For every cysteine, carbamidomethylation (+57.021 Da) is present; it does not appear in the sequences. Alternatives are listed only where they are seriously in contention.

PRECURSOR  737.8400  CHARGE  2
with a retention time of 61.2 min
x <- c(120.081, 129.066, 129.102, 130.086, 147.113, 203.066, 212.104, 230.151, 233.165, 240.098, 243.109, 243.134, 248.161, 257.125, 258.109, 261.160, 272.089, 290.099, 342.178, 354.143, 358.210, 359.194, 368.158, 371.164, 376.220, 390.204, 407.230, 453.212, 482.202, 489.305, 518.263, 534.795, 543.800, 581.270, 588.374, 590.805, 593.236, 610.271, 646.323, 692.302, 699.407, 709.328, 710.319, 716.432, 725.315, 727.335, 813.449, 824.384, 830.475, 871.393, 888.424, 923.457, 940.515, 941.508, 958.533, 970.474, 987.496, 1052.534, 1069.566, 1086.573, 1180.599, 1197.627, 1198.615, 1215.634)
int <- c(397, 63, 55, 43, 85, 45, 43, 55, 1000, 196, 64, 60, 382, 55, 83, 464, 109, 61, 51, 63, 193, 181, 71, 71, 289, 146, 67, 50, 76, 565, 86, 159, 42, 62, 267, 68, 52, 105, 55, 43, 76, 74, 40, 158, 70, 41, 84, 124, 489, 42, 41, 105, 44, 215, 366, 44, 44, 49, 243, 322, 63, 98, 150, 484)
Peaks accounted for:
| m/z | ion |
|---|---|
| 147.11 | y1+ |
| 725.32 | y6+ |
| 824.38 | y7+ |
| 923.46 | y8+ |
| 203.07 | b2+ |
| 290.10 | b3+ |
| 129.10 | y1-H2O+ |
| 130.09 | y1-NH3+ |
| 272.09 | b3-H2O+ |
ID: SDSVYVVDYDNAK (90%)
Modified residues: none; Intensity explained: 7%; Bonds covered: 6 of 12; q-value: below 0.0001; Protein match: Probable conserved membrane protein (Rv3524, I6X7J6); Neutral mass: 1473.665 Da; Residues the ladder does not order: S1-D2, V4-Y5, D8-A12
Probable co-eluting peptide: FLEQQNQVLQTK, charge 2, m/z 738.40; its peaks: y2+ 248.16, b2+ 261.16, y3+ 376.22, b3+ 390.20, y4+ 489.31, b4+ 518.26, y5+ 588.37, b5+ 646.32, y6+ 716.43, y7+ 830.48, b7+ 888.42, y8+ 958.53, b8+ 987.50, y10+ 1215.63

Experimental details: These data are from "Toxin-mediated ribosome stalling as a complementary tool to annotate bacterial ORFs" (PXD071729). The sample was prepared from Mycobacterium tuberculosis H37Rv. Digested with trypsin. Measurements were performed with Orbitrap Eclipse as the instrument.